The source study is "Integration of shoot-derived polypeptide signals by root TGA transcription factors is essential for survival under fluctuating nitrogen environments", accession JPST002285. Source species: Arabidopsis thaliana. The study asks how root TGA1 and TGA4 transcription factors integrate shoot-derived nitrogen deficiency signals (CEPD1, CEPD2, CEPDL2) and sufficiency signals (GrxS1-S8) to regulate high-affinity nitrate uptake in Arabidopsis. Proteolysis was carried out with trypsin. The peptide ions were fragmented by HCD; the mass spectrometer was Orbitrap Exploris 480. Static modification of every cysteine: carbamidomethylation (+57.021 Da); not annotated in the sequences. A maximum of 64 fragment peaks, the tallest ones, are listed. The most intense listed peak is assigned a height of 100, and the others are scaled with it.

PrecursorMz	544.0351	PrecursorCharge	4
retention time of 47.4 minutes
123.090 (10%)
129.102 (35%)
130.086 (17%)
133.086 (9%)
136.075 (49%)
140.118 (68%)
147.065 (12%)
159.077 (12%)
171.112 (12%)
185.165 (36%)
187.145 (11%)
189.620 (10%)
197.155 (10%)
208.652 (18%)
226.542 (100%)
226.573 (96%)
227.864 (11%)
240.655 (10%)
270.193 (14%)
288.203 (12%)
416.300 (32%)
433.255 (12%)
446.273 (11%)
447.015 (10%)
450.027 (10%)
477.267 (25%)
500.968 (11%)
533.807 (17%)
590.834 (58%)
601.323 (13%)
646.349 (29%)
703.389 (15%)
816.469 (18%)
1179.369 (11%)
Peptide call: RLYVGNLHINMSEDDLRK (very high)
PTMs: none; Molecular formula: C93H153N29O29S; Theoretical neutral mass: 2172.1110 Da; Share of listed intensity explained: 41%; Backbone bonds with an ion: 9 of 17; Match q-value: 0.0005; Order not shown by the fragments: R1-L2, V4-N6, M11-E13, L16-K18
Fragment ions:
129.102  y1-18
130.086  y1-17
136.075  imm(Y)
208.652  y3(2+)
270.193  b2
416.300  y3
433.255  b3
477.267  b8(2+)
533.807  b9(2+)
590.834  b10(2+)
646.349  y5
703.389  b6
816.469  b7